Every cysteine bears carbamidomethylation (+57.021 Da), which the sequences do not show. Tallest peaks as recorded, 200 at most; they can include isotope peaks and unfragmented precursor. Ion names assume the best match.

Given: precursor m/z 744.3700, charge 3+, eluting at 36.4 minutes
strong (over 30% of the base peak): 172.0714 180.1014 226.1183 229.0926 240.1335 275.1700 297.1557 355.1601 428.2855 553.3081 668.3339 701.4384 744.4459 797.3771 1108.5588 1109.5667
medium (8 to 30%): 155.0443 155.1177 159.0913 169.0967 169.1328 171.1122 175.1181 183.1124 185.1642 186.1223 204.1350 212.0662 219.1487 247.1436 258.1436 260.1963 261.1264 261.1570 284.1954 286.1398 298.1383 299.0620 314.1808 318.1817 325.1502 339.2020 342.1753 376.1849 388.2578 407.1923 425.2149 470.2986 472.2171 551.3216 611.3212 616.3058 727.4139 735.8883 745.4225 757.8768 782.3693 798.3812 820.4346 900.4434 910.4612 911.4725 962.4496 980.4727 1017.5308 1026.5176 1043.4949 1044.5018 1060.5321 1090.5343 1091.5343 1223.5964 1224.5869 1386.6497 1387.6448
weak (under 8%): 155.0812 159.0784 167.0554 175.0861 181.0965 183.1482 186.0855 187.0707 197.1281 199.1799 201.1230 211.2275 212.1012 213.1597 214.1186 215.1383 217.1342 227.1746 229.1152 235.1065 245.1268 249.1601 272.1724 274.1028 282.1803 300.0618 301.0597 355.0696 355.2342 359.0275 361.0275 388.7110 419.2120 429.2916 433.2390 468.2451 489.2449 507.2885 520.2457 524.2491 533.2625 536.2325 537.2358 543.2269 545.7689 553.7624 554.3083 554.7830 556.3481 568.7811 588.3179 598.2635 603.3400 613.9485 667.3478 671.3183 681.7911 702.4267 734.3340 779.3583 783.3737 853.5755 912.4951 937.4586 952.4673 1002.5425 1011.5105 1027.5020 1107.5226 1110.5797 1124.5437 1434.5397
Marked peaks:
ion	m/z
y4+	553.3081
y5+ +D	668.3339
y6+ +E	797.3771
y7+ +I	910.4612
y8+ +T	1011.5105
y9+ +P	1108.5588
y9++	554.7830
y10+ +D	1223.5964
y11+ +Y	1386.6497
y12++ +K	757.8768
b1+ +[+43.0058]-Q	172.0714
b2+ +G	229.0926
b3+ +I	342.1753
b4+ +F	489.2449
b5+ +V	588.3179
y9-NH3+	1091.5343
b2-NH3+	212.0662
b3-NH3+	325.1502
b4-NH3+	472.2171
b9-NH3++	553.7624
a3+	314.1808
internal GIF	318.1817
internal FVE	376.1849
internal KYD	407.1923
internal EKYD	536.2325
y4+ isotope	554.3083
y6+ isotope	798.3812
y7+ isotope	911.4725
y9+ isotope	1109.5667
y9+ 2nd isotope	1110.5797
y11+ isotope	1387.6448
Call: [+43.0058]-QGIFVEKYDPTIEDSYRK (confidence 99%)
Molecular formula: C100H151N25O33
Error: -1.1 ppm
Share of listed intensity explained: 34%
Backbone bonds with an ion: 14 of 17
Neutral mass: 2230.088 Da

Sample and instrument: This one is from Homo sapiens. Sample details: material: lung tissue; clinical group: lung squamous cell carcinoma tumor; method: label-free LC-MS/MS, Q Exactive, basic reversed-phase fractionation; fraction: bRPLC fraction 01. Spectra were acquired by HCD fragmentation.